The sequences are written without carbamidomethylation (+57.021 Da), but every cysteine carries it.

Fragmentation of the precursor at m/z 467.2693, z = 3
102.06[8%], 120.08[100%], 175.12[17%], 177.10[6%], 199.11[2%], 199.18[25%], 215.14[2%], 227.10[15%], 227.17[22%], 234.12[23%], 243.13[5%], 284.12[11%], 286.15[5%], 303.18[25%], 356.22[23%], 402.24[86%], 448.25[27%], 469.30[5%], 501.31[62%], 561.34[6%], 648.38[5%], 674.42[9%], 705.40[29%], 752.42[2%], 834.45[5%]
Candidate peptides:
1. LLELPEGFVVQR (confidence 50%)
2. LLEIPEGFVVQR (confidence 50%)
Precursor neutral mass: 1398.786 Da
Fragment ions, taking the likeliest candidate:
ion	m/z
immonium F	120.08
y3	402.24
y4	501.31
y6	705.40
y2	303.18
a2	199.18
b3	356.22
b2	227.17
y1	175.12
internal PE	227.10
internal PEG	284.12
immonium E	102.06
b4	469.30
y5	648.38
y7	834.45
y2-NH3	286.15
internal LE	243.13
internal LE-CO	215.14
b7	752.42
internal PE-CO	199.11

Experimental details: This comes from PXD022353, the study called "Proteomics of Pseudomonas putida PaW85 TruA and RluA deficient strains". organism=Pseudomonas putida KT2440. Conditions of this sample: strain: PaW85 (KT2440 isogenic); material: whole cells; genotype: rluA deletion; medium: M9 glucose + casamino acids; time: mid-log phase. Digestion enzyme: trypsin. MS used: LTQ Orbitrap XL.